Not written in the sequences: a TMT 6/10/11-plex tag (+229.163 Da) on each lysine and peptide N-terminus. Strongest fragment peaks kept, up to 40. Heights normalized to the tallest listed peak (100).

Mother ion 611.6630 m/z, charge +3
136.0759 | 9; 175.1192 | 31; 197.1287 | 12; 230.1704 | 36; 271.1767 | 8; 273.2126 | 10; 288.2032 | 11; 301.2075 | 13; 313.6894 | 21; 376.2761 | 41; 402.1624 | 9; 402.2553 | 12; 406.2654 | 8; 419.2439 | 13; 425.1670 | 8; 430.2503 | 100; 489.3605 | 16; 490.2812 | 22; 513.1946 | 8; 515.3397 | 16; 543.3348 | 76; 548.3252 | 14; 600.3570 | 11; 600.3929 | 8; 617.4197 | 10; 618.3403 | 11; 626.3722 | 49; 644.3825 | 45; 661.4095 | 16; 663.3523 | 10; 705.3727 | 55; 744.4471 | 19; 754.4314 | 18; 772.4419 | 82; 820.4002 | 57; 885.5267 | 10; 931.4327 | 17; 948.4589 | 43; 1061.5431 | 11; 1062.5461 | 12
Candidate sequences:
- AEITQIQDSQAMIR | confident
Modified residues: only the fixed ones
Elemental formula: C74[13C]4H134N21[15N]O26S
Calculated mass: 1831.9665 Da
Precursor error: +0.4 ppm
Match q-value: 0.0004
Source protein: ER membrane protein complex subunit 3 (EMC3, Q9VKR0)
Annotation:
m/z 175.12: y1
m/z 230.17: tag ion
m/z 271.18: y2-NH3
m/z 273.21: a1
m/z 288.20: y2
m/z 301.21: b1
m/z 402.16: DSQA internal
m/z 402.26: a2
m/z 419.24: y3
m/z 430.25: b2
m/z 490.28: y4
m/z 515.34: a3
m/z 543.33: b3
m/z 618.34: y5
m/z 626.37: b4-H2O
m/z 644.38: b4
m/z 705.37: y6
m/z 744.45: a5
m/z 754.43: b5-H2O
m/z 772.44: b5
m/z 820.40: y7
m/z 885.53: b6
m/z 931.43: y8-NH3
m/z 948.46: y8
m/z 1061.54: y9
m/z 1062.55: y9 isotope

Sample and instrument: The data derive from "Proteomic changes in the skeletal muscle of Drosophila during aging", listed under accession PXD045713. The sample originates from Drosophila melanogaster. Sample details: run type: fraction series; strain: w1118; material: thorax (skeletal muscle), male; mixed conditions: age 1 week and 8 weeks; fraction: 11. The digesting enzyme was trypsin. Instrument used: Orbitrap Fusion. Fragmentation used: HCD.